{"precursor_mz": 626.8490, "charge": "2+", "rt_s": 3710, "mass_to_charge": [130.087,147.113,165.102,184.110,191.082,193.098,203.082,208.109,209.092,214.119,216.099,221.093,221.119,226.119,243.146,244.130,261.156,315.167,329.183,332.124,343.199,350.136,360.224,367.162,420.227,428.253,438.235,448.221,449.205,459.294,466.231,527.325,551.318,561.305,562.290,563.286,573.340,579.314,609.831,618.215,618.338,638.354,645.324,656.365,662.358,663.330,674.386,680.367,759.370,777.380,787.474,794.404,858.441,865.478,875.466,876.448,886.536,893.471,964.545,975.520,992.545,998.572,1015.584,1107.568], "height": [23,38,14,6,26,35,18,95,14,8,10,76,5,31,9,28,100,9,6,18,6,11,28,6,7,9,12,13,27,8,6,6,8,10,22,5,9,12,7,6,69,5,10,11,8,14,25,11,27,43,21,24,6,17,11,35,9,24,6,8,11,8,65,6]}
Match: KSEVITNVVNK with a sodium ion in place of a proton (+21.982 Da) (unlocalised) (high)
Peak labels: y2 = 261.156, p-NH3 2+ = 618.338, b7-NH3 = 777.380, y1 = 147.113, b8-NH3 = 876.448, y3 = 360.224, y2-NH3 = 244.130, b4-NH3 = 449.205, y6 = 674.386, b7 = 794.404, b8 = 893.471, y1-NH3 = 130.087, b5-NH3 = 562.290, y7 = 787.474, a8 = 865.478, b6-NH3 = 663.330, b4-H2O = 448.221, b5 = 579.314, b8-H2O 2+ = 438.235, b3-NH3 = 350.136, b6 = 680.367, b8-H2O = 875.466, b9 = 992.545, y6-H2O = 656.365, b5-H2O = 561.305, int(TN) = 216.099, int(TNV) = 315.167, y8 = 886.536, y2-H2O = 243.146, int(VITN) = 428.253, y5 = 573.340, b6-H2O = 662.358, y4 = 459.294, b9-NH3 = 975.520, int(NV) = 214.119, a5 = 551.318, a9 = 964.545, y3-NH3 = 343.199, y10-NH3 = 1107.568, y6-NH3 2+ = 329.183, b4 = 466.231, b3 = 367.162

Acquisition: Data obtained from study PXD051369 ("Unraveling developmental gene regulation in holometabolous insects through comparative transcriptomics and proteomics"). This one is from Bombyx mori. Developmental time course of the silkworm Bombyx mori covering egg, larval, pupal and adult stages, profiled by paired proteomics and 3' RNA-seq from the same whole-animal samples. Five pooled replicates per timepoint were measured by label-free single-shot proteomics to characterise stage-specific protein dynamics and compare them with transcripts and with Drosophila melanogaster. Sample details: material: whole animal; time: pupa, day 3 post-pupation; stage: pupa. The proteins were cleaved with trypsin. Instrument: Orbitrap Exploris 480; fragmentation: HCD.